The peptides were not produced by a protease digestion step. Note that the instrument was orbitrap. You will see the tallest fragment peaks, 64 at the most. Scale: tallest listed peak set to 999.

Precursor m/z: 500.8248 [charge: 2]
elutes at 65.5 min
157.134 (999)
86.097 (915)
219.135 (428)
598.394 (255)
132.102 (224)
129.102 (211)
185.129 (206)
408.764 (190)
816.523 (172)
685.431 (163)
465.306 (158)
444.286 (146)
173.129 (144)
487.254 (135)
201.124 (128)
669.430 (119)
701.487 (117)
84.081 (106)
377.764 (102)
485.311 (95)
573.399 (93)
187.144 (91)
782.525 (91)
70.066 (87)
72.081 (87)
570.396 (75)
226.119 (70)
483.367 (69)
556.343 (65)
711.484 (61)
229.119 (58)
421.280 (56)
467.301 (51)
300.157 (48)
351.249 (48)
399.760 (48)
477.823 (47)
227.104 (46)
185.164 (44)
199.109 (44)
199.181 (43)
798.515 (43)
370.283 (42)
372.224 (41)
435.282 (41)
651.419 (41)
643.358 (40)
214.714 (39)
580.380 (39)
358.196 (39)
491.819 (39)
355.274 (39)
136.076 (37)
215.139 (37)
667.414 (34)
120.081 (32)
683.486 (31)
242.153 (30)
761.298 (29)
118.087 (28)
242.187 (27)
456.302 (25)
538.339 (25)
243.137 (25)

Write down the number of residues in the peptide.
It has 9 residues.

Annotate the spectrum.
y1 at 132.102; y2 at 219.135; y5 at 573.399; y6++ at 351.249; y7 at 816.523; y7++ at 408.764; y8++ at 465.306; b2 at 185.129; b3 at 300.157; b5 at 556.343; b6 at 669.430; b8++ at 435.282; y2-H2O at 201.124; y6-H2O at 683.486; y7-H2O at 798.515; y7-H2O++ at 399.760; y8-H2O++ at 456.302; b5-H2O at 538.339; b6-H2O at 651.419; a2 at 157.134; p-H2O++ at 491.819; internal LD at 229.119; internal KL at 242.187; internal KLL at 355.274; internal KKL at 370.283; internal DKK at 372.224; internal KKLL at 483.367; internal LDKK at 485.311; imm(K-NH3) at 84.081; imm(L/I) at 86.097

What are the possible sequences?
- ALDKKLLSL | 0.99

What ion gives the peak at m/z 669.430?
The signal at m/z 669.430 corresponds to b6, namely the first 6 residues (ALDKKL), charge 1+.

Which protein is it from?
Glutaminyl-peptide cyclotransferase (QPCT, Q16769), residues 173 to 181.

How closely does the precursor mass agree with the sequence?
+2.2 ppm, based on a calculated m/z of 500.8237.